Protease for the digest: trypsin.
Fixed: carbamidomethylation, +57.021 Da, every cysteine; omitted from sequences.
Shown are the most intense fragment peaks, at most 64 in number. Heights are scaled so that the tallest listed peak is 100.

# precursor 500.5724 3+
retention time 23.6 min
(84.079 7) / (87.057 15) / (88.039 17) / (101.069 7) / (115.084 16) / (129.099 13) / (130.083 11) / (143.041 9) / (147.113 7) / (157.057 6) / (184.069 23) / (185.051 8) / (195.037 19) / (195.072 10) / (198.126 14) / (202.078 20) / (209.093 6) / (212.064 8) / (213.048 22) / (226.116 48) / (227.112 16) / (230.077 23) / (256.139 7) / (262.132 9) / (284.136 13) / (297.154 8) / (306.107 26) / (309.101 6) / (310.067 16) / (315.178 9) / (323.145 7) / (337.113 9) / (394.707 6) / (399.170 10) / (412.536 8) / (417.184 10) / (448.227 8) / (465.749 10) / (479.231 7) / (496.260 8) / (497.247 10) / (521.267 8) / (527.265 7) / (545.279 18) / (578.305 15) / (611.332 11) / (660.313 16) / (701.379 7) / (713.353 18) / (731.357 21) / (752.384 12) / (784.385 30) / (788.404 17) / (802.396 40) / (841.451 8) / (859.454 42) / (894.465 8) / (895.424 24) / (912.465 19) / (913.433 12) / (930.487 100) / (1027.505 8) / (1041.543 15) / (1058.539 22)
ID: NDDPQAASRPWDK
Probability: 99%
Alternatives: none
Modified residues: none
Molecular formula: C63H94N20O23
Precursor error: +10.2 ppm
Explained intensity: 50%
Cleavages seen: 11 of 12
Residues whose order the peaks leave open: N1-D2
Ion assignments:
(84.079 7) = Imm-K-NH3 / (87.057 15) = a1 / (88.039 17) = Imm-D / (101.069 7) = Imm-Q / (115.084 16) = ? / (129.099 13) = ? / (130.083 11) = y1-NH3 / (143.041 9) = ? / (147.113 7) = y1 / (157.057 6) = ? / (184.069 23) = ? / (185.051 8) = ? / (195.037 19) = ? / (195.072 10) = ? / (198.126 14) = ? / (202.078 20) = a2 / (209.093 6) = ? / (212.064 8) = b2-H2O / (213.048 22) = b2-NH3 / (226.116 48) = ? / (227.112 16) = ? / (230.077 23) = b2 / (256.139 7) = ? / (262.132 9) = y2 / (284.136 13) = ? / (297.154 8) = int. PQA / (306.107 26) = ? / (309.101 6) = ? / (310.067 16) = ? / (315.178 9) = int. ASR / (323.145 7) = ? / (337.113 9) = ? / (394.707 6) = y6²⁺ / (399.170 10) = int. PWD / (412.536 8) = ? / (417.184 10) = ? / (448.227 8) = y3 / (465.749 10) = y8²⁺ / (479.231 7) = ? / (496.260 8) = ? / (497.247 10) = ? / (521.267 8) = y9-NH3²⁺ / (527.265 7) = y4-H2O / (545.279 18) = y4 / (578.305 15) = y10²⁺ / (611.332 11) = int. PQAASR / (660.313 16) = ? / (701.379 7) = y5 / (713.353 18) = ? / (731.357 21) = ? / (752.384 12) = ? / (784.385 30) = ? / (788.404 17) = y6 / (802.396 40) = ? / (841.451 8) = y7-H2O / (859.454 42) = y7 / (894.465 8) = ? / (895.424 24) = ? / (912.465 19) = y8-H2O / (913.433 12) = y8-NH3 / (930.487 100) = y8 / (1027.505 8) = ? / (1041.543 15) = y9-NH3 / (1058.539 22) = y9